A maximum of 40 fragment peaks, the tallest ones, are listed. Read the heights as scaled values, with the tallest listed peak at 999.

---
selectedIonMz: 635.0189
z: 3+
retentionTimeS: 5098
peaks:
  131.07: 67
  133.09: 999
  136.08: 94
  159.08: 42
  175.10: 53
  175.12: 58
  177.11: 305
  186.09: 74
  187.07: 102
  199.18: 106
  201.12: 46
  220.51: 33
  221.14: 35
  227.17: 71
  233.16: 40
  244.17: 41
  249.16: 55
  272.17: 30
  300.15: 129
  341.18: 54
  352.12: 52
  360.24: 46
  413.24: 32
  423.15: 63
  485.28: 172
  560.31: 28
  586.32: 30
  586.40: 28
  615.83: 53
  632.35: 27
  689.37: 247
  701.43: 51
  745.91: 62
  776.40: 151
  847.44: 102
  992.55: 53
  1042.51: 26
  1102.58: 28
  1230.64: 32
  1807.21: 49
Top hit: GQ(deam)LLIFGATNWDLIGRK
Probability: 95%
Molecular formula: C88H139N23O24
Theoretical neutral mass: 1902.0363 Da
Precursor error: -0.8 ppm
Intensity explained: 23%
Backbone bonds with an ion: 9 of 16
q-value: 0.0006
Organism: Homo sapiens
Observed mass: 1902.035 Da
Marked peaks: 159.08 is a2, 187.07 is b2, 300.15 is b3, 360.24 is y3, 413.24 is b4, 586.40 is y5, 615.83 is y11²⁺, 689.37 is y12²⁺, 701.43 is y6, 745.91 is y13²⁺, 1102.58 is y9, 1230.64 is y11

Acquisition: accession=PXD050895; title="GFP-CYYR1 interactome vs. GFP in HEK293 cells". The sample was taken from Homo sapiens. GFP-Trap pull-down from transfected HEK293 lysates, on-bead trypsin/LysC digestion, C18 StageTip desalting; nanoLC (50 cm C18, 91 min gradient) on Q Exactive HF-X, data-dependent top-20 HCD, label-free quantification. Conditions of this sample: strain: HEK293; material: cell lysate; extract: GFP-Trap affinity pull-down. Proteins were proteolysed with trypsin. The mass spectrometer used was Q Exactive HF-X, with HCD as the fragmentation method.